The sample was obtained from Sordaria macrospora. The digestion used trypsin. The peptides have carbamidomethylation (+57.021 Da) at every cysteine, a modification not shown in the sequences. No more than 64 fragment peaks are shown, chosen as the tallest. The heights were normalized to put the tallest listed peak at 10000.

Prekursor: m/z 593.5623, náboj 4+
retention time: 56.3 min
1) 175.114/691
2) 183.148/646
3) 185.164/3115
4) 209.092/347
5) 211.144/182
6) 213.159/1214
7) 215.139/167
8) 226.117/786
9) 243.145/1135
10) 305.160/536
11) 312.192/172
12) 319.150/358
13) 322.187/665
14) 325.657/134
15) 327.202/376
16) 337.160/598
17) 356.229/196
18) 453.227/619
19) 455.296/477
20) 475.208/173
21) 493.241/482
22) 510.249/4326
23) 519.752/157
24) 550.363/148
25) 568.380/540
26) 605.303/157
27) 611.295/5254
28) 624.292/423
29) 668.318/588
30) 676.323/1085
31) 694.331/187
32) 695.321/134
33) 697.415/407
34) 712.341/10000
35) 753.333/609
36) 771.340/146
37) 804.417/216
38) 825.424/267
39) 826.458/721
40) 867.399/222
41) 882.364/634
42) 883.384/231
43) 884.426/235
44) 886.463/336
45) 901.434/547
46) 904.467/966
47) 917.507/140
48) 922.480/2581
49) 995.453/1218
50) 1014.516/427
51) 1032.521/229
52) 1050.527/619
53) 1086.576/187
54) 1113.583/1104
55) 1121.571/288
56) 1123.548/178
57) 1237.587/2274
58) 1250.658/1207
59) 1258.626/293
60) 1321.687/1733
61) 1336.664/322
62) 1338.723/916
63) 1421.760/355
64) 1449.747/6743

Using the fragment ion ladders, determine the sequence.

The 4+ precursor ion, m/z 593.5623, has neutral mass 2370.220 Da.

y series, C-terminal end first, starting from the mass of water plus a proton (19.018):
y2 322.187: +303.169 = a gap consistent with F + R
y3 453.227: +131.040 = M
y4 510.249: +57.022 = G
y5 611.295: +101.046 = T
y6 712.341: +101.046 = T
y7 825.424: +113.083 = L/I
y8 922.480: +97.056 = P
y9 1050.527: +128.047 = Q
y10 1121.571: +71.044 = A
y11 1258.626: +137.055 = H
Last y ion to whole peptide (MH+): 1112.60 = residues not identified by this step

The b series goes from the N-terminus, and its starting value is a proton (1.007):
b2 213.159: +212.152 = a gap consistent with L/I + V
b3 327.202: +114.043 = N
b4 455.296: +128.094 = K
b5 568.380: +113.084 = L/I
b6 697.415: +129.035 = E
b7 826.458: +129.043 = E
b9 1014.516: +188.058 = a gap consistent with G + M
b10 1113.583: +99.067 = V
b11 1250.658: +137.075 = H
b12 1321.687: +71.029 = A
b13 1449.747: +128.060 = Q

So far the sequence reads <212.152>NKLEE<188.058>VHAQPLTTGM<303.169>, with masses in place of the unread parts. Each L may be isoleucine.

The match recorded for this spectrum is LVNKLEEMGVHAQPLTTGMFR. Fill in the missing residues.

212.152 = LV (calculated 212.152)
188.058 = MG (calculated 188.062)
303.169 = FR (calculated 303.170)
Peptide mass: 2370.219 Da (calculated).

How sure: 99%
Peak assignments: {"y6+": 712.341, "b13+": 1449.747, "y5+": 611.295, "y4+": 510.249, "a2+": 185.164, "y8+": 922.480, "b12+": 1321.687, "b2+": 213.159, "b11+": 1250.658, "int NK": 243.145, "b10+": 1113.583, "y8-H2O+": 904.467, "int QP": 226.117, "b7+": 826.458, "y2+": 322.187, "int PL-CO": 183.148, "y3+": 453.227, "y9+": 1050.527, "int HAQ": 337.160, "b5+": 568.380, "y2-NH3+": 305.160, "b4+": 455.296, "b9+": 1014.516, "b6+": 697.415, "b3+": 327.202, "a13+": 1421.760, "y11+": 1258.626, "y10+": 1121.571, "y7+": 825.424, "y9-H2O+": 1032.521, "int NKL": 356.229, "y6-H2O+": 694.331, "int PL": 211.144, "int PLT": 312.192, "int LT": 215.139, "b5-H2O+": 550.363, "y6-NH3+": 695.321}